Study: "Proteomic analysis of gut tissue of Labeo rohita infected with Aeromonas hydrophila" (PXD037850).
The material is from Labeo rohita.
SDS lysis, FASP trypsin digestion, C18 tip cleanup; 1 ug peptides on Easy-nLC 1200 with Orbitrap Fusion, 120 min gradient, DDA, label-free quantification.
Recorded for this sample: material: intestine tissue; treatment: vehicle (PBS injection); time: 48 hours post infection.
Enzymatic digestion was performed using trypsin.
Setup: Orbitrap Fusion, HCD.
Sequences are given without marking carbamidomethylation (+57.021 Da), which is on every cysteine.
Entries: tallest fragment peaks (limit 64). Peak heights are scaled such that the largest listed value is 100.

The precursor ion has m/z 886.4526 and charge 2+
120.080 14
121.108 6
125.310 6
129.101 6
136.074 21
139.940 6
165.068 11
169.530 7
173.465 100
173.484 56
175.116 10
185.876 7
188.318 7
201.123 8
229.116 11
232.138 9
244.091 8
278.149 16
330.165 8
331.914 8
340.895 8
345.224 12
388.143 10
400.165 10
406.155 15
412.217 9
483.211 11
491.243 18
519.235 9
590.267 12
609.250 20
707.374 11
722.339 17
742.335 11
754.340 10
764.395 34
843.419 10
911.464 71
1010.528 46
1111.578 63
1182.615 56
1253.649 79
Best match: SSSSGIAATVFGGTGFLGR, 99%
Modified residues: none; Elemental formula: C77H122N22O26; Calculated monoisotopic mass: 1770.8901 Da; Error: +0.3 ppm; Backbone bonds with an ion: 11 of 18; From protein: NADH dehydrogenase [ubiquinone] 1 alpha subcomplex subunit 9, mitochondrial (ROHU_022475, A0A498MTT4); Residues: 650-668
Peak labels:
* 120.080 = immonium F
* 175.116 = y1
* 201.123 = int. TV
* 232.138 = y2
* 244.091 = b3-H2O
* 345.224 = y3
* 388.143 = b5-H2O
* 406.155 = b5
* 491.243 = a6
* 519.235 = b6
* 590.267 = b7
* 707.374 = y7
* 764.395 = y8
* 843.419 = b10-H2O
* 911.464 = y9
* 1010.528 = y10
* 1111.578 = y11
* 1182.615 = y12
* 1253.649 = y13